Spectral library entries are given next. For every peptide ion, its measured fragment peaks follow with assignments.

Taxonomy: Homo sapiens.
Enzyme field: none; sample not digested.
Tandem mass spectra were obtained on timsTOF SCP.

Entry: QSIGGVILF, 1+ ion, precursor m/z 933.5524
> 279.172  93 "y(2)"
> 301.187  46 "a(3)"
> 311.176  52
> 327.206  222 "int IGGV"
> 329.186  59 "b(3)"
> 342.176  57
> 351.197  61
> 368.224  50
> 369.184  194 "b(4)-17"
> 380.202  63
> 383.228  83
> 386.216  158 "b(4)"
> 389.236  45
> 396.225  298
> 398.204  126
> 408.189  63
> 411.204  122
> 412.186  45
> 412.299  137
> 413.261  58
> 414.237  238
> 425.225  84 "b(5)-18"
> 426.200  547 "b(5)-17"
> 428.216  90
> 429.210  98
> 431.260  75
> 440.290  328
> 443.229  142 "b(5)"
> 479.273  237
> 491.325  118 "y(4)"
> 496.292  99
> 497.275  743
> 500.292  47
> 507.262  138
> 509.311  283
> 512.258  43
> 514.302  525 "a(6)"
> 524.286  545 "b(6)-18"
> 525.267  999 "b(6)-17"
> 527.321  222
> 540.352  48
> 542.293  756 "b(6)"
> 548.330  44 "y(5)"
> 605.368  223 "y(6)"
> 609.353  160
> 620.341  114
> 622.392  41
> 624.378  42
> 627.385  369 "a(7)"
> 634.354  43
> 637.370  382 "b(7)-18"
> 638.353  625 "b(7)-17"
> 655.382  902 "b(7)"
> 669.373  59
> 670.324  55
> 723.434  77
> 740.462  105 "a(8)"
> 750.438  218 "b(8)-18"
> 768.461  250 "b(8)"
> 890.416  49
> 896.523  60
> 915.531  437 "prec-18"
> 916.421  134
> 916.523  159 "prec-17"
How sure: 99%

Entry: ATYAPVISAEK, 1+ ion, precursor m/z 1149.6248
> 276.155  21 "y(2)"
> 282.216  21
> 310.214  66 "int PVI"
> 318.147  132
> 336.157  104 "b(3)"
> 337.176  24
> 347.193  42 "y(3)"
> 369.231  19
> 379.224  93
> 381.250  31 "int APVI"
> 389.186  18
> 397.249  56 "int PVIS"
> 401.205  22 "int ISAE"
> 405.199  21
> 407.196  250 "b(4)"
> 416.182  35
> 422.278  20
> 431.231  37 "int YAPV"
> 432.227  54
> 433.212  17 "int TYAP"
> 434.227  337 "y(4)"
> 440.289  23
> 450.273  80
> 460.210  18
> 461.243  55
> 464.286  20
> 468.283  61 "int PVISA"
> 476.238  59
> 482.293  25
> 486.238  46 "b(5)-18"
> 494.226  29
> 504.249  163 "b(5)"
> 516.322  20
> 521.312  30
> 529.303  26 "y(5)-18"
> 532.281  48
> 544.313  46
> 547.308  410 "y(5)"
> 551.317  21
> 559.299  18
> 575.317  61 "a(6)"
> 585.307  72 "b(6)-18"
> 597.326  163 "int PVISAE"
> 603.315  298 "b(6)"
> 615.345  50
> 617.355  24
> 622.358  19
> 645.365  45
> 668.360  43
> 672.357  19
> 688.407  65 "a(7)"
> 698.389  66 "b(7)-18"
> 714.384  22
> 716.400  167 "b(7)"
> 725.419  63 "y(7)-18"
> 743.431  999 "y(7)"
> 785.425  60 "b(8)-18"
> 803.433  75 "b(8)"
> 814.472  208 "y(8)"
> 822.423  24
> 856.470  25 "b(9)-18"
> 874.470  32 "b(9)"
> 977.536  56 "y(9)"
> 1131.613  20 "prec-18"
How sure: 99%

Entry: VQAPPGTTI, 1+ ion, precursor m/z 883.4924
> 299.170  14 "b(3)"
> 353.188  27 "int PPGT"
> 357.182  17 "int PGTT"
> 379.205  21 "b(4)-17"
> 396.224  19 "b(4)"
> 470.252  22 "y(5)-18"
> 477.255  16
> 488.275  46 "y(5)"
> 499.260  13
> 525.265  23
> 534.280  22
> 550.292  12 "b(6)"
> 567.314  95 "y(6)-18"
> 572.225  21
> 585.325  999 "y(6)"
> 586.256  14
> 623.351  17 "a(7)"
> 632.308  21
> 638.353  24 "y(7)-18"
> 641.337  14
> 643.344  15
> 651.346  79 "b(7)"
> 656.361  243 "y(7)"
> 672.209  10
> 672.289  22
> 695.401  10
> 729.363  73
> 734.339  17
> 752.342  20
> 752.421  16
> 770.352  22
> 797.378  12
> 810.202  12
> 854.436  16
> 855.457  42
> 865.477  45 "prec-18"
> 866.426  27
> 885.165  14
How sure: 99%